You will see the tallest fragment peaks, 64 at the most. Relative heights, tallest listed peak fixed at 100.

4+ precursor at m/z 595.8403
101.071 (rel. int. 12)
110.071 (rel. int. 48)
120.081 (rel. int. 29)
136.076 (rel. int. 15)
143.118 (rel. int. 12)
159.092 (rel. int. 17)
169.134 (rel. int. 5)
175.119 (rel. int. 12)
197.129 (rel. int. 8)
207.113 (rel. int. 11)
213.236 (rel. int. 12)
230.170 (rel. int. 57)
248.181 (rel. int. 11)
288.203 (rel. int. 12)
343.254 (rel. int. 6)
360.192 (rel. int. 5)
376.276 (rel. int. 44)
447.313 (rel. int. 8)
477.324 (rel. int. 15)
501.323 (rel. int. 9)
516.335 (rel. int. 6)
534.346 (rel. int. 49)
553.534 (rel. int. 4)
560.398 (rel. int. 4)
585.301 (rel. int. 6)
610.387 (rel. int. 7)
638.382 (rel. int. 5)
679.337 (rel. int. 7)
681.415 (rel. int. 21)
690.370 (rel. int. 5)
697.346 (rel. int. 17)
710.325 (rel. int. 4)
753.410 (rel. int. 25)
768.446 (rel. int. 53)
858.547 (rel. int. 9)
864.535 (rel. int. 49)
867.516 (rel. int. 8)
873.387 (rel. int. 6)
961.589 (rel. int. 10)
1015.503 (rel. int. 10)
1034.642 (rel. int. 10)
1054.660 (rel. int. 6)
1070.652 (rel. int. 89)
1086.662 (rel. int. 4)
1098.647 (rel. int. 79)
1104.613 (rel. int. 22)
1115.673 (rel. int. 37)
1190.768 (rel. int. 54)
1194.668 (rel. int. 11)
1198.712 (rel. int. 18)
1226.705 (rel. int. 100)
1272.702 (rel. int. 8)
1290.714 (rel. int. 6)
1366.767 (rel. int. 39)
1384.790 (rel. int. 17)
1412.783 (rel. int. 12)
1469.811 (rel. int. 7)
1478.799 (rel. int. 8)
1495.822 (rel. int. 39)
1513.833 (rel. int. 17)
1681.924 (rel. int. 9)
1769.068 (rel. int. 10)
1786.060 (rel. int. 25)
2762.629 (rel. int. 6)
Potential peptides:
1. [+229.1629]-YK[+229.1629]NPHQWTVSFGTK[+229.1629] (99%)
PTMs: a TMT 6/10/11-plex tag on the N-terminus, a TMT 6/10/11-plex tag on K2 and a TMT 6/10/11-plex tag on K14 | Elemental formula: C103[13C]12H173N24[15N]3O27 | Mass error: +0.5 ppm | Cleavages seen: 11 of 13 | From protein: Transmembrane protease serine 11A (TMPRSS11A, Q6ZMR5)
Assigned peaks:
* 376.276 = y1
* 477.324 = y2
* 534.346 = y3
* 681.415 = y4
* 768.446 = y5
* 867.516 = y6
* 864.535 = b3
* 961.589 = b4
* 1098.647 = b5
* 1226.705 = b6
* 1412.783 = b7
* 1513.833 = b8
* 516.335 = y3-H2O
* 1495.822 = b8-H2O
* 1681.924 = b10-H2O
* 1070.652 = a5
* 1198.712 = a6
* 1384.790 = a7
* 101.071 = immonium Q
* 110.071 = immonium H
* 120.081 = immonium F
* 136.076 = immonium Y
* 159.092 = immonium W
* 230.170 = cleaved tag

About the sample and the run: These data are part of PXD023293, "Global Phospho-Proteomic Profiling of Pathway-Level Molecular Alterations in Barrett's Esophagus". The sample is from Homo sapiens. The peptides result from digestion with trypsin. The peptides were measured on Q Exactive HF-X. The peak lists were processed by MaxQuant, which moves fragments of known charge to their 1+ m/z.